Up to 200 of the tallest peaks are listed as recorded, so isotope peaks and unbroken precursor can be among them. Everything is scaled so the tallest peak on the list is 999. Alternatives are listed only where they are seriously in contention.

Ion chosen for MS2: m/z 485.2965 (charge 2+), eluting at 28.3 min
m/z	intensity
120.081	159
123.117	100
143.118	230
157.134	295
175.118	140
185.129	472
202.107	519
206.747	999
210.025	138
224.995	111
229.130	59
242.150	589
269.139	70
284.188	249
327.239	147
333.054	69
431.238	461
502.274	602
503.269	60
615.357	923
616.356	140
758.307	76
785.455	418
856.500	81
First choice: LAGILAGGAAR (99%)
Modifications: none
Elemental formula: C42H76N14O12
Calculated monoisotopic mass: 968.5767 Da
Explained intensity: 59%
Bonds covered: 7 of 10
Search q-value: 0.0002
From protein: tRNA(Met) cytidine acetyltransferase TmcA (tmcA, Q8U3G4)
Protein positions: 56-66
Taxon: Pyrococcus furiosus
Precursor neutral mass: 968.578 Da
Order not shown by the fragments: G7-A10
Fragment matches: 175.118: y1+ +R | 431.238: y5+ | 502.274: y6+ +A | 615.357: y7+ +L | 785.455: y9+ +GI | 856.500: y10+ +A | 185.129: b2+ +LA | 242.150: b3+ +G | 229.130: y2-NH3+ | 157.134: a2+ | 616.356: y7+ M+1

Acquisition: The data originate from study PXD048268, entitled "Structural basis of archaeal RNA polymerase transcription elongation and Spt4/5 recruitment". The sample comes from Pyrococcus furiosus. His-tag pulldown on MagneHis beads from lysed cells, acetone precipitation, SDS-PAGE with 23 gel slices, in-gel trypsin digestion, C18 nanoLC, Q Exactive HF DDA Top30; Mascot-merged results per lane. Sample details: strain: HisOnly; material: His-tag affinity eluate from cell lysate; genotype: plasmid expressing 6xHis-tag only; treatment: pulldown bait: His-tag only (control); time: 12 hours growth; medium: half-strength SME with yeast extract, peptone, pyruvate; setting: 95 °C, anaerobic. The digesting enzyme was trypsin. Run on Q Exactive HF.